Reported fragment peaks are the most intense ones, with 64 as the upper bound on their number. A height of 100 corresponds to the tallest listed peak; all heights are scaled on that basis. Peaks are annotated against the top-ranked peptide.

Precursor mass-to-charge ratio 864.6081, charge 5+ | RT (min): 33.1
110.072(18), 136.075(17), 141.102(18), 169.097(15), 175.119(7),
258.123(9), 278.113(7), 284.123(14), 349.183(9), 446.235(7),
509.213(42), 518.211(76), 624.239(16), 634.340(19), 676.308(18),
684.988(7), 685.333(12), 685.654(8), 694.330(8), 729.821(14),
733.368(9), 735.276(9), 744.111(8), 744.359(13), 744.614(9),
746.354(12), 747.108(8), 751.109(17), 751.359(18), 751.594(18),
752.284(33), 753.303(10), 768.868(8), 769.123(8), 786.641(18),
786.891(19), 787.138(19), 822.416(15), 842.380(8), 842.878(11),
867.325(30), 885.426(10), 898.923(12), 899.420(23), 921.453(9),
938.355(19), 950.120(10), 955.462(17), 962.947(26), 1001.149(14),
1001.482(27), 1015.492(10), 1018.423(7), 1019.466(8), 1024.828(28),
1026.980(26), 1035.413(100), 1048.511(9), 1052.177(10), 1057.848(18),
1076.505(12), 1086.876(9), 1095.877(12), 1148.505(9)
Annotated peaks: imm(H) 110.072, imm(Y) 136.075, int. PA-CO 141.102, int. PA 169.097, y1 175.119, b2 278.113, int. PAD 284.123, y3 349.183, y4 509.213, y9++ 518.211, y5 624.239, b17+++ 684.988, b12++ 729.821, y6-NH3 735.276, b14++ 842.380, b14++ isotope 842.878, y7 867.325, b15++ 898.923, b15++ isotope 899.420, y8 938.355, b25+++ 955.462, b16++ 962.947, b26+++ 1001.149, b26+++ isotope 1001.482, b27+++ 1024.828, b17++ 1026.980, y9 1035.413, b28+++ 1057.848, b18++ 1076.505, y10 1148.505
Suggested sequence: YNSC[Carbamidomethyl]RPNMALGH[Carbamidomethyl]PQLQQVTSPSRPSHAVIPADQDC[Carbamidomethyl]SSR
Posterior probability: 0.35
Close rivals: YNSC[Carbamidomethyl]RPNM[Carbamidomethyl]ALGHPQLQQVTSPSRPSHAVIPADQDC[Carbamidomethyl]SSR 0.20; [Carbamidomethyl]-YNSC[Carbamidomethyl]RPNMALGHPQLQQVTSPSRPSHAVIPADQDC[Carbamidomethyl]SSR 0.15; anything else 0.30
The site of the modification is ambiguous.
Measured neutral mass: 4318.004 Da

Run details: The sample was sourced from Homo sapiens. Proteins were cut into peptides with trypsin. Spectra from Q Exactive, fragmentation method HCD.